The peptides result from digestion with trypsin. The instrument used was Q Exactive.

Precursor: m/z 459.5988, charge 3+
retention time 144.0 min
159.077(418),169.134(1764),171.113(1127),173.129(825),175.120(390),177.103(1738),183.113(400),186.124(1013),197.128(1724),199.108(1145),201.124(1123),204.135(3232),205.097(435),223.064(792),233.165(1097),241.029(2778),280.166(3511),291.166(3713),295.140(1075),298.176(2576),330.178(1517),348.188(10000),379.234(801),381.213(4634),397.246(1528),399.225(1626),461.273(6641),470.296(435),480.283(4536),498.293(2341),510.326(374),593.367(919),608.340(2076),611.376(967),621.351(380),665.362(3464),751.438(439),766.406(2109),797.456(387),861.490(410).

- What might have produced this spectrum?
  TPVTVLTGFLGSGK (0.99)

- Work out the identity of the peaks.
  {"204.135": "y_2", "291.166": "y_3", "348.188": "y_4", "461.273": "y_5", "608.340": "y_6", "665.362": "y_7", "766.406": "y_8", "199.108": "b_2", "298.176": "b_3", "399.225": "b_4", "498.293": "b_5", "611.376": "b_6", "186.124": "y_2-H2O", "330.178": "y_4-H2O", "861.490": "y_9-H2O", "280.166": "b_3-H2O", "381.213": "b_4-H2O", "480.283": "b_5-H2O", "593.367": "b_6-H2O", "751.438": "b_8-H2O", "171.113": "a_2", "470.296": "a_5", "159.077": "int TG", "169.134": "int PV-CO", "173.129": "int VT-CO", "177.103": "int GF-CO", "183.113": "int VT-H2O", "197.128": "int PV", "201.124": "int VT", "205.097": "int GF", "397.246": "int PVTV", "510.326": "int PVTVL"}

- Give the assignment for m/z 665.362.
  At m/z 665.362 the ion is y_7, which denotes the last 7 residues (GFLGSGK), charge 1+.

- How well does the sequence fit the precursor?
  The error is +2.5 ppm relative to the theoretical m/z of 459.5976.